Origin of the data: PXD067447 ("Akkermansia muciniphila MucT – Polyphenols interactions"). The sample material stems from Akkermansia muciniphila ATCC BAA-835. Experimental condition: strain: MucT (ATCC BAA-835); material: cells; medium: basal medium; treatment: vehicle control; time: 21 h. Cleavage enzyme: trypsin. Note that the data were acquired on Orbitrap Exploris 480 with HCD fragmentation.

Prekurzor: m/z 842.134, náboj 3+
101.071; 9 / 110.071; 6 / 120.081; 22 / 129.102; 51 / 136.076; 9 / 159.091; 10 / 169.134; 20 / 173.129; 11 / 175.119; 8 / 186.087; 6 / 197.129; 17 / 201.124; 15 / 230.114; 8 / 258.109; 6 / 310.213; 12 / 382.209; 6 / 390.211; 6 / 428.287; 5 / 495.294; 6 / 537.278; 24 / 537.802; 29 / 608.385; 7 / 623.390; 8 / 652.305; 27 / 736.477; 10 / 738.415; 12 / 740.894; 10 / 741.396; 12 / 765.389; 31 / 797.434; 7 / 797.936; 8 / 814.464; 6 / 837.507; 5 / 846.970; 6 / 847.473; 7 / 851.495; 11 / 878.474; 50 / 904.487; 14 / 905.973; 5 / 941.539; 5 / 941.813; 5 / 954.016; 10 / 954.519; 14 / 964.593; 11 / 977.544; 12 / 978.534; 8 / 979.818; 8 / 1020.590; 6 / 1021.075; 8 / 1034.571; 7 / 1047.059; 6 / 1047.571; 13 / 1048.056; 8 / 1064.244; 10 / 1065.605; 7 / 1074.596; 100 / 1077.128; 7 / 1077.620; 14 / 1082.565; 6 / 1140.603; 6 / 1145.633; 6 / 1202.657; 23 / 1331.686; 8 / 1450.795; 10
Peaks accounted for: y1 (175.119), y4 (390.211), y5 (537.278), y6 (652.305), y7 (765.389), y8 (878.474), y9 (977.544), y10 (1074.596), y10^2+ (537.802), y11 (1145.633), y12 (1202.657), y13 (1331.686), b7 (738.415), b8 (851.495), b9 (964.593), b14 (1450.795), a2 (201.124), internal-PV-CO (169.134), internal-PV (197.129), internal-TQ (230.114), internal-QE (258.109), internal-PVL (310.213), internal-PGNI (382.209), internal-PGNIL (495.294), imm(Q) (101.071), imm(F) (120.081)
Candidates:
#1 DIKPGNILLTQEGAPVLIDFGASR, confident, 99%
PTMs: none | Chemical formula: C113H186N30O35 | Theoretical neutral mass: 2523.3697 Da | Intensity explained: 58% | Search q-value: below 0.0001 | From protein: non-specific serine/threonine protein kinase (Amuc_1421, B2UKX1) | Protein positions: 201-224 | Taxon: Akkermansia muciniphila | Measured neutral mass: 2523.380 Da